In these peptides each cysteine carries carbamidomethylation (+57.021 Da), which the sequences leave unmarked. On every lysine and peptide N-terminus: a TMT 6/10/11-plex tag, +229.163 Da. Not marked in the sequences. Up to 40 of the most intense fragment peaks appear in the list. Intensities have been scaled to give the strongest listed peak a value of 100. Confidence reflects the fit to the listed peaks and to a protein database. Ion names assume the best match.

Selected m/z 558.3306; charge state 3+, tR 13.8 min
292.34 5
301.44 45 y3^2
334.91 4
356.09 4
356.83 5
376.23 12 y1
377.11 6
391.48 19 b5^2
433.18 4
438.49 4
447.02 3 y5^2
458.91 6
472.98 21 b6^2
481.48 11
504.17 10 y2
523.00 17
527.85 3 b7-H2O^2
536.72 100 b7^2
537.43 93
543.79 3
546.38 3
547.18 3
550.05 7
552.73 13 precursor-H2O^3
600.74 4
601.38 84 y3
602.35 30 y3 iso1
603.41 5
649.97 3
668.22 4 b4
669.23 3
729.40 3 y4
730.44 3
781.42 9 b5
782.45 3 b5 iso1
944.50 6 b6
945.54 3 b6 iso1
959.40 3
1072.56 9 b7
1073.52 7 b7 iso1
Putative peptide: THSLLYQPQK (99%)
Molecular formula: C71[13C]8H127N17[15N]2O20 | Monoisotopic mass: 1671.9714 Da | Precursor neutral mass: 1671.970 Da | Stretches of unproven order: T1-L4

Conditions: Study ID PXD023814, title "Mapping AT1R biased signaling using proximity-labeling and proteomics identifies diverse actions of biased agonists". The sample was taken from Homo sapiens. Proteins were cut into peptides with trypsin. Fragmentation method: CID. MS2 resolution: low (0.5 m/z tolerance).